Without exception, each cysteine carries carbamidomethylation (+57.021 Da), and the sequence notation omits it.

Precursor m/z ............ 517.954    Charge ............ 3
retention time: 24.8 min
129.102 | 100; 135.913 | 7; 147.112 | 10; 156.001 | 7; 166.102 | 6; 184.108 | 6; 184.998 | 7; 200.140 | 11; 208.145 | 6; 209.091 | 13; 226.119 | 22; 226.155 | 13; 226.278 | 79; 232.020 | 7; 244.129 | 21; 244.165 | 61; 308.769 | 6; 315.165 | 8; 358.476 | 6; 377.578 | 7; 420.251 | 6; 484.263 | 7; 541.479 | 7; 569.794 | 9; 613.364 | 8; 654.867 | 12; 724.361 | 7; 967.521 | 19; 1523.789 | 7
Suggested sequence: DKAAAKPAADGAAAVPK (prob. 0.90)
Modifications: none
Calculated mass: 1550.8417 Da
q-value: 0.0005
Taxon: Chlamydomonas reinhardtii
Measured neutral mass: 1550.840 Da
Stretches of unproven order: D1-K2, A4-K6, P7-D10, G11-A13, A14-V15
Assigned peaks: 147.11 [y1]; 244.17 [y2]; 613.36 [y7]; 967.52 [y11]; 484.26 [y11^2]; 654.87 [y15^2]; 244.13 [b2]; 315.17 [b3]; 569.79 [b13^2]; 129.10 [y1-H2O]; 226.16 [y2-H2O]; 226.12 [b2-H2O]

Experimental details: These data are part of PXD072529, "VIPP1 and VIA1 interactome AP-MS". The study covers Synechocystis sp. PCC 6803 and Chlamydomonas reinhardtii. Sample conditions: extract: co-immunoprecipitation eluate, in-gel trypsin digest. The sample was digested using trypsin. Frag. method: HCD.